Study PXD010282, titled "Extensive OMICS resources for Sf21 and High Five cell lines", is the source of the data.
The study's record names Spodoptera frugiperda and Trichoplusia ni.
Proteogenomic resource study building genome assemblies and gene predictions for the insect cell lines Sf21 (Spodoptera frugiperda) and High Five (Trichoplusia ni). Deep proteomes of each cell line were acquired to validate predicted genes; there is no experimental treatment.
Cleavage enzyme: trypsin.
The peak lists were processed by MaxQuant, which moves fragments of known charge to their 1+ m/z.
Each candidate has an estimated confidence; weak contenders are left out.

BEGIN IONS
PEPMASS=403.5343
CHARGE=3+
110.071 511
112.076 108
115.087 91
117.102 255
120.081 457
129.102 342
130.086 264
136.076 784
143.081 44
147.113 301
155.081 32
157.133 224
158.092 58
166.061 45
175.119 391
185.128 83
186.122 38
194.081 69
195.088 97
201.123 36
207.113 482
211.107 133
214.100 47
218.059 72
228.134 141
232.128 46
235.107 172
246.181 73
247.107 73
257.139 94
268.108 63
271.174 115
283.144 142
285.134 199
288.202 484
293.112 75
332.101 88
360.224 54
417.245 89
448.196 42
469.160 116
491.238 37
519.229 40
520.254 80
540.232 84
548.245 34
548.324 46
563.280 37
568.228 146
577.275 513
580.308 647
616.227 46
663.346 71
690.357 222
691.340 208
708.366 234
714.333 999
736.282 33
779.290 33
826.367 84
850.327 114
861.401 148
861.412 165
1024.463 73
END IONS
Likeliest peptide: IAYFHGC[Carbamidomethyl]NVK
Conf.: secure
Chemical formula: C55H81N15O14S; Mass error: +0.2 ppm; Intensity explained: 56%; Bond coverage: 8 of 9; Observed mass: 1207.581 Da; Stretches of unproven order: I1-A2
Matched peaks:
* 110.071 = H immonium
* 120.081 = F immonium
* 129.102 = y(1)-H2O
* 130.086 = y(1)-NH3
* 136.076 = Y immonium
* 147.113 = y(1)
* 157.133 = a(2)
* 185.128 = b(2)
* 195.088 = int. HG
* 207.113 = int. AY-CO
* 218.059 = int. GC[Carbamidomethyl]
* 235.107 = int. AY
* 246.181 = y(2)
* 257.139 = int. FH-CO
* 285.134 = int. FH
* 332.101 = int. GC[Carbamidomethyl]N
* 360.224 = y(3)
* 448.196 = int. YFH
* 469.160 = int. HGC[Carbamidomethyl]N
* 520.254 = y(4)
* 577.275 = y(5)
* 714.333 = y(6)
* 861.401 = y(7)
* 1024.463 = y(8)